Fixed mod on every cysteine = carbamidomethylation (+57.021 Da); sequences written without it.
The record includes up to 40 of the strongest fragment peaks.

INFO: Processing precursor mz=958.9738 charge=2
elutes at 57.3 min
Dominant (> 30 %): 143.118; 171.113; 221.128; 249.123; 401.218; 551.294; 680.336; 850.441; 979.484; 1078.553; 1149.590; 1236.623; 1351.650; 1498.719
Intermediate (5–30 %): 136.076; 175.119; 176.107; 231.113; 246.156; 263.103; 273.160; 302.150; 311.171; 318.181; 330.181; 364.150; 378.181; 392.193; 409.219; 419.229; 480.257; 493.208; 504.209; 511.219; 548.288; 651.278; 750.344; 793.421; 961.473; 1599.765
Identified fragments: 175.119: y1 +R, 246.156: y2 +A, 409.219: y3 +Y, 480.257: y4 +A, 551.294: y5 +A, 680.336: y6 +E, 793.421: y7 +L, 850.441: y8 +G, 979.484: y9 +E, 1078.553: y10 +V, 1149.590: y11 +A, 1236.623: y12 +S, 1351.650: y13 +D, 1498.719: y14 +F, 1599.765: y15 +T, 171.113: b2 +AV, 318.181: b3 +F, 419.229: b4 +T, 392.193: y3-NH3, 961.473: y9-H2O, 401.218: b4-H2O, 548.288: b5-H2O, 750.344: b7-H2O, 143.118: a2, 221.128: internal-FT-CO, 231.113: internal-FT-H2O, 249.123: internal-FT, 263.103: internal-FD, 364.150: internal-TFD, 511.219: internal-FTFD, 136.076: immonium Y
Match: AVFTFDSAVEGLEAAYAR (confidence 0.99)
PTMs: none
Chemical formula: C87H129N21O28
Monoisotopic mass: 1915.9316 Da
Mass error: +0.8 ppm
Explained intensity: 92%
From protein: 2,3-bisphosphoglycerate-independent phosphoglycerate mutase (gpmI, B6EHF5)
Residues: 217-234
Organism: Aliivibrio salmonicida
Measured neutral mass: 1915.933 Da

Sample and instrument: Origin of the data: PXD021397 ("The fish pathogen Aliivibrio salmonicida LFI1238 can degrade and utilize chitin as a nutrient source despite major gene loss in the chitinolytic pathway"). The specimen is from Aliivibrio salmonicida LFI1238. Cleavage enzyme: trypsin. Recorded with HCD fragmentation (instrument: Q Exactive).